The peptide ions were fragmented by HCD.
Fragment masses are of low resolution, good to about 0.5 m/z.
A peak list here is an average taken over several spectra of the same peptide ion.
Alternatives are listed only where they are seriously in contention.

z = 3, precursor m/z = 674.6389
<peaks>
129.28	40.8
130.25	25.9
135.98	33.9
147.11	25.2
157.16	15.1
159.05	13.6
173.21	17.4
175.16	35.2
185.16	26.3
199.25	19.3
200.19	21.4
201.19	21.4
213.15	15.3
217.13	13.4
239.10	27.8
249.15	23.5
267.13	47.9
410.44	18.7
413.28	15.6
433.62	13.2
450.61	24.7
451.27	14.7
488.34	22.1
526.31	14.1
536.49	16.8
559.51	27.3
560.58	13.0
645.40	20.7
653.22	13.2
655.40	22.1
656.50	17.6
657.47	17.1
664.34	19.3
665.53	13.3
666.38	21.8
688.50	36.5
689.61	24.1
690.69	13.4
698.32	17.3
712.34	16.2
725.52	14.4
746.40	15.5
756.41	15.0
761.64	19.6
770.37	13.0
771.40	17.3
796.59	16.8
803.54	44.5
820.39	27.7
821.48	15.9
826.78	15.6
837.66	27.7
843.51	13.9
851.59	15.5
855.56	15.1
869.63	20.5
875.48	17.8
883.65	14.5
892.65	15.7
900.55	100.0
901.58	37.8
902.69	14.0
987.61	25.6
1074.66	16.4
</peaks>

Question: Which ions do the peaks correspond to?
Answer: y_1 +R 175.16, y_3^2 +LL 201.19, y_4 +S 488.34, y_5 +A 559.51, y_6 +E 688.50, y_7 +D 803.54, y_8 +P 900.55, y_9 +S 987.61, y_10 +S 1074.66, b_2 +HE 267.13, b_4 +W[+15.9949]G 526.31, b_6 +FM[+15.9949] 820.39, y_1-H2O 157.16, b_2-H2O 249.15, a_2 239.10, a_5 645.40, y_5 13C 560.58, b_6 13C 821.48, y_8 13C 901.58

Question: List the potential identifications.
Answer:
1. HEW[+15.9949]GFM[+15.9949]QSSPDEASLLR (99%)

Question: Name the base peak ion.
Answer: mz=900.55; ion=y_8; description=the last 8 residues (PDEASLLR), charge 1+